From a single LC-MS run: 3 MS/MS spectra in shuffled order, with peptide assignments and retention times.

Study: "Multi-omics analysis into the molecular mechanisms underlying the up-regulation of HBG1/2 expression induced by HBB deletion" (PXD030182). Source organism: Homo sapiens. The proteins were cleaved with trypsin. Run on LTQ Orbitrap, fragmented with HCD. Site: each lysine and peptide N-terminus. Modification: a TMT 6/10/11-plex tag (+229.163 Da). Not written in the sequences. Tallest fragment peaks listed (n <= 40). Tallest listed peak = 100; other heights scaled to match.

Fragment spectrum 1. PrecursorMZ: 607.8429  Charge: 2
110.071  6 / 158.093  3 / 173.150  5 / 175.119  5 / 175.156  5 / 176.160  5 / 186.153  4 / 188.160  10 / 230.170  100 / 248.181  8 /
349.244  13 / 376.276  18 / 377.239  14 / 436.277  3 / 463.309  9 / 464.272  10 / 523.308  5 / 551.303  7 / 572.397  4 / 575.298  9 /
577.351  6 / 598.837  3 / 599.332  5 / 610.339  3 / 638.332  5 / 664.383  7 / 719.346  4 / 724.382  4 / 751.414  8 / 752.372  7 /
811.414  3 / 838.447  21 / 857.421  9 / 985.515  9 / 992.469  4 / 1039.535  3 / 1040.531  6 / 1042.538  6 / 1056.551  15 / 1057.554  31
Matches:
1. FSSSNSK - very high
Peak annotations:
230.170 → whole tag
349.244 → a1
376.276 → y1
377.239 → b1
436.277 → a2
463.309 → y2
464.272 → b2
523.308 → a3
551.303 → b3
577.351 → y3
598.837 → precursor-H2O²⁺
599.332 → precursor-NH3²⁺
610.339 → a4
638.332 → b4
664.383 → y4
724.382 → a5
751.414 → y5
752.372 → b5
838.447 → y6
Retention time: 36.9 min

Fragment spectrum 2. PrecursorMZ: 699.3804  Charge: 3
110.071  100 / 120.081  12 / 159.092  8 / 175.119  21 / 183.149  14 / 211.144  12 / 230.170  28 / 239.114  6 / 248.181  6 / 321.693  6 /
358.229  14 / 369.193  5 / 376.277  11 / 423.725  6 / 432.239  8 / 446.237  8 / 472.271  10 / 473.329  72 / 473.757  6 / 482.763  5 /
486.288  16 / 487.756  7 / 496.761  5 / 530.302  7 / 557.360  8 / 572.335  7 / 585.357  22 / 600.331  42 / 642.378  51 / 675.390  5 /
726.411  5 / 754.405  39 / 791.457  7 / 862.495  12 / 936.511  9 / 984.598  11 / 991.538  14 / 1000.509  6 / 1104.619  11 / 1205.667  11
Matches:
1. QQNPGHTLEAGWFLLR - very high
Peak annotations:
110.071 → Imm-H
120.081 → Imm-F
159.092 → Imm-W
175.119 → y1
230.170 → whole tag
239.114 → HT internal
358.229 → b1
446.237 → b6²⁺
486.288 → b2
487.756 → b7-H2O²⁺
496.761 → b7²⁺
572.335 → a3
600.331 → b3
726.411 → a5
754.405 → b5
791.457 → y6
862.495 → y7
991.538 → y8
1104.619 → y9
1205.667 → y10
Retention time: 99.8 min

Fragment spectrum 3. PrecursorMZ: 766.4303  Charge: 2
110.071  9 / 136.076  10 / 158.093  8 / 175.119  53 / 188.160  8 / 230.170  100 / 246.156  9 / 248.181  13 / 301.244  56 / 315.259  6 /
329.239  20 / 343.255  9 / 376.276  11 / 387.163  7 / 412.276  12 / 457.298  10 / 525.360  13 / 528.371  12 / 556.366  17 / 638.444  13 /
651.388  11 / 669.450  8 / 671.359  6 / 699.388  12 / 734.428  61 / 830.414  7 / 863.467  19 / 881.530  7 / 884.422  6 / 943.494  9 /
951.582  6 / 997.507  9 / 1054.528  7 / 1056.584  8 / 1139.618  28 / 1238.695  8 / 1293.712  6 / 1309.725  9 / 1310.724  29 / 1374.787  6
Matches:
1. VM(+15.99)LLQQGLNDR - very high
Peak annotations:
158.093 → y1-NH3
175.119 → y1
230.170 → whole tag
301.244 → a1
329.239 → b1
387.163 → y3-NH3
412.276 → b2-CH4SO
525.360 → b3-CH4SO
638.444 → b4-CH4SO
734.428 → precursor-CH4SO²⁺
830.414 → y7
943.494 → y8
951.582 → b7-CH4SO
1056.584 → y9
1139.618 → y10-CH4SO
Retention time: 77.0 min